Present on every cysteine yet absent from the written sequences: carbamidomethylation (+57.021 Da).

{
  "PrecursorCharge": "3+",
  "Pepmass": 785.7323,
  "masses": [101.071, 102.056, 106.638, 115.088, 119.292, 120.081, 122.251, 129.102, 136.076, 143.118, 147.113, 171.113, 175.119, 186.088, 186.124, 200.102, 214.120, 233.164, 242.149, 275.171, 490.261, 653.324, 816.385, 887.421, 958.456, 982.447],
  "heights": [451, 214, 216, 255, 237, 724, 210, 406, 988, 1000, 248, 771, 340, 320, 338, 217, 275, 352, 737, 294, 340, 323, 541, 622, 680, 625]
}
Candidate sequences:
* GIAATLTEQDIANVAAYYSQQK (confidence 0.90)
Modifications: none | Chemical formula: C103H163N27O36 | Theoretical neutral mass: 2354.1754 Da | Mass error: -0.1 ppm | Measured neutral mass: 2354.175 Da | Residues the ladder does not order: G1-I2, A4-V14, S19-Q20
Peak labels:
* 147.11 = y1
* 275.17 = y2
* 490.26 = y4
* 653.32 = y5
* 816.39 = y6
* 887.42 = y7
* 958.46 = y8
* 171.11 = b2
* 242.15 = b3
* 129.10 = y1-H2O
* 143.12 = a2
* 186.09 = internal AN
* 186.12 = internal NV-CO
* 214.12 = internal NV
* 101.07 = Q immonium
* 102.06 = E immonium
* 136.08 = Y immonium

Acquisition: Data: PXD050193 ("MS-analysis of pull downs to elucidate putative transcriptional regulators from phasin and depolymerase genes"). The sample derives from Cupriavidus necator H16. Sample conditions: strain: Re2058/pCB113 (derived from H16); material: promoter pull-down eluate from crude protein extract; medium: mineral salts medium with canola oil and urea; treatment: promoter DNA pull-down. The proteins were cleaved with trypsin. Data were collected on Q Exactive HF. Multiply charged fragments may be listed at their singly charged m/z, since the data were charge-deconvoluted.